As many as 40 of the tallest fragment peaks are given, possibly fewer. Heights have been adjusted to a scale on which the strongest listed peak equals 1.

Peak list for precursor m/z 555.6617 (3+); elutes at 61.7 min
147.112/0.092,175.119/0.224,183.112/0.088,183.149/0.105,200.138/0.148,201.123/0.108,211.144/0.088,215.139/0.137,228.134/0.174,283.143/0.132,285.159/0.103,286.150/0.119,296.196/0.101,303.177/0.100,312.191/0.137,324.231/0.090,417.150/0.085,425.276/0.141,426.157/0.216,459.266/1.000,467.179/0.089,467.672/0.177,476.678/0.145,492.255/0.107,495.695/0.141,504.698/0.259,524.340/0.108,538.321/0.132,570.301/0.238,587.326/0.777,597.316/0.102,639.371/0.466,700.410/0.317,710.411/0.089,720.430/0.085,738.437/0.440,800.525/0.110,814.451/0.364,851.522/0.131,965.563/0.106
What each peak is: [(175.119, "y1 +R"), (303.177, "y2 +Q"), (459.266, "y4 +GV"), (587.326, "y5 +Q"), (700.410, "y6 +I"), (814.451, "y7 +N"), (312.191, "b3 +TPL"), (425.276, "b4 +I"), (524.340, "b5 +V"), (639.371, "b6 +D"), (738.437, "b7 +V"), (851.522, "b8 +L"), (965.563, "b9 +N"), (286.150, "y2-NH3"), (570.301, "y5-NH3"), (720.430, "b7-H2O"), (183.149, "internal-PL-CO"), (200.138, "internal-LN-CO"), (211.144, "internal-PL"), (228.134, "internal-LN"), (538.321, "internal-PLIVD")]
Hits:
#1 TPLIVDVLNIQGVQR (firm)
Modified residues: none
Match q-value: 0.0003
Precursor neutral mass: 1663.963 Da
Order taken from the database: T1-L3, G12-V13

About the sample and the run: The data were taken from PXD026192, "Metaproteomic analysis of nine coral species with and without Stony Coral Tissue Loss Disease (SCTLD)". Sample conditions: organism: Dichocoenia stokesii; material: coral nubbin (tissue with skeleton). Enzymatic digestion was performed using trypsin. The mass spectrometer was Orbitrap Fusion Lumos.